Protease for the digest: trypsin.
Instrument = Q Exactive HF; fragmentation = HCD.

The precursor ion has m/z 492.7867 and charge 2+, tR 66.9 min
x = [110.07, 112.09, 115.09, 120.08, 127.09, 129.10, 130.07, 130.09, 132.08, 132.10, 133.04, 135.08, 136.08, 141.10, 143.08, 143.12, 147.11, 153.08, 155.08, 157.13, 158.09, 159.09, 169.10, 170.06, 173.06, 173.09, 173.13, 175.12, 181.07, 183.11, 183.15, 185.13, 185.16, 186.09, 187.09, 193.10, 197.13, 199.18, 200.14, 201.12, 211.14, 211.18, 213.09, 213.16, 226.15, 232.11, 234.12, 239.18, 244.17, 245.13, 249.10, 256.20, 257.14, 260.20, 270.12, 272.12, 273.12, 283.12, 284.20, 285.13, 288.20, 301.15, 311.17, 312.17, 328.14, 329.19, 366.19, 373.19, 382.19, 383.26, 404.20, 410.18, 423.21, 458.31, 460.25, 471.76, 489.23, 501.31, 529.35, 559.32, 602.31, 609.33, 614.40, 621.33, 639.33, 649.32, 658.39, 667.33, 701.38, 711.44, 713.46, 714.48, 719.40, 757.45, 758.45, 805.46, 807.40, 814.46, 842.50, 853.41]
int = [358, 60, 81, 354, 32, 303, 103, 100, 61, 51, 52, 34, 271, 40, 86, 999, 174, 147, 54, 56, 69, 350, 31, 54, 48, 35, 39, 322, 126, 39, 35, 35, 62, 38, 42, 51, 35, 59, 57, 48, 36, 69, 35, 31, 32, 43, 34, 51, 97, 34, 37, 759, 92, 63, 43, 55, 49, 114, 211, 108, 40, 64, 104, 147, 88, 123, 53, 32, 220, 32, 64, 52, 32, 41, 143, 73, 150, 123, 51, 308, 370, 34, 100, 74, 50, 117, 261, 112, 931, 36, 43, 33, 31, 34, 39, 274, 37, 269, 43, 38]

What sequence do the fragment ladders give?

For the precursor at m/z 492.7867 in charge state 2+, the neutral mass is 983.559 Da.

Stepping through the y ions from the C-terminus, beginning from water plus a proton (19.018):
y1 175.12: +156.10 = R
y3 329.19: +154.07 = tentatively G + P, order unknown
y4 489.23: +160.04 = C(+57.02)
y5 602.31: +113.08 = L/I
y6 701.38: +99.07 = V
y7 814.46: +113.08 = L/I
What remains between the final y ion and the whole peptide (MH+)? 170.11 = L/I with the terminal +57.02

b series from the N-terminal end, starting value H+ (1.007):
b? 284.20: +283.19 = an open gap
b? 383.26: +99.06 = V

These singly charged ions give only part of the sequence: [+57.0215]-LLVLC[+57.0215]{154.07}R. L stands for leucine or isoleucine, which have the same mass.

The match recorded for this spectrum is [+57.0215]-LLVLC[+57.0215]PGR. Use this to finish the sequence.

154.07 Da is PG, whose residues add up to 154.074.
Peptide mass: 983.559 Da (calculated).

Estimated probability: 85%
Fragment matches:
112.09 Imm-R-NH3
133.04 Imm-C(cam)
143.12 a1
158.09 y1-NH3
175.12 y1
256.20 a2
284.20 b2
312.17 y3-NH3
329.19 y3
373.19 internal VLC[+57.0215]
383.26 b3
489.23 y4
602.31 y5
701.38 y6
814.46 y7